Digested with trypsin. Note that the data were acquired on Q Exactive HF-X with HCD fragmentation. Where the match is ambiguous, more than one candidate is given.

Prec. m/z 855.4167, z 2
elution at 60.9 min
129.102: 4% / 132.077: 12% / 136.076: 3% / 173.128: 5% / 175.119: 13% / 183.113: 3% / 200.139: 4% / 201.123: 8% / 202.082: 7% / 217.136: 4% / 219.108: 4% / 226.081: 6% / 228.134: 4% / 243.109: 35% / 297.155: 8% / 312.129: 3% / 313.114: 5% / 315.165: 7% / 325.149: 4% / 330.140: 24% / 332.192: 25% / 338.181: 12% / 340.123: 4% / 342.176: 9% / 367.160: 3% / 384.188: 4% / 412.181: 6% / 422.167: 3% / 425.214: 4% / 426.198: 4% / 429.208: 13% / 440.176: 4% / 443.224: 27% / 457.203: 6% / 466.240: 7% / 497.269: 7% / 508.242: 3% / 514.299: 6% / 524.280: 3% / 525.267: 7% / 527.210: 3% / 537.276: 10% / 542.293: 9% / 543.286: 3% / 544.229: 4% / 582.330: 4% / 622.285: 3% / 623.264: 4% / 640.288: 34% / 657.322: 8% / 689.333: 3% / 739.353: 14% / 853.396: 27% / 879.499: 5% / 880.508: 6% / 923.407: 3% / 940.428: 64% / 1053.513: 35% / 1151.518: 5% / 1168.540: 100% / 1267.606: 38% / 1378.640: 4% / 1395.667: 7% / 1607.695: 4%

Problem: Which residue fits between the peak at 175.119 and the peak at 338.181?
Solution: Observed difference: 163.062. Matching residue: tyrosine (Y). Residue mass: 163.063.

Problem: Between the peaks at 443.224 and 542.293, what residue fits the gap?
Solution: The peaks are 99.069 apart, matching valine (V) with residue mass 99.068.

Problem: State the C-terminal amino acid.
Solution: It is arginine (R).

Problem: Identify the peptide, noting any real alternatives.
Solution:
  ISNQVDLSNVCAQYR, confident

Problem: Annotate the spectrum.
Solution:
* 136.076 = imm. Y
* 173.128 = a2
* 175.119 = y1
* 183.113 = b2-18
* 200.139 = int QV-28
* 201.123 = b2
* 202.082 = int SN
* 228.134 = int QV
* 243.109 = int NQ
* 297.155 = b3-18
* 312.129 = int SNQ-18
* 315.165 = b3
* 330.140 = int SNQ
* 338.181 = y2
* 342.176 = int NQV
* 425.214 = b4-18
* 426.198 = b4-17
* 429.208 = int SNQV
* 443.224 = b4
* 457.203 = int NQVD
* 466.240 = y3
* 514.299 = a5
* 524.280 = b5-18
* 525.267 = b5-17
* 537.276 = y4
* 542.293 = b5
* 623.264 = y5-17
* 640.288 = y5
* 657.322 = b6
* 689.333 = y12-18^2+
* 739.353 = y6
* 853.396 = y7
* 923.407 = y8-17
* 940.428 = y8
* 1053.513 = y9
* 1151.518 = y10-17
* 1168.540 = y10
* 1267.606 = y11
* 1378.640 = y12-17
* 1395.667 = y12

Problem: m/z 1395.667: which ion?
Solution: m/z 1395.667 represents y12, namely the last 12 residues (QVDLSNVCAQYR), charge 1+.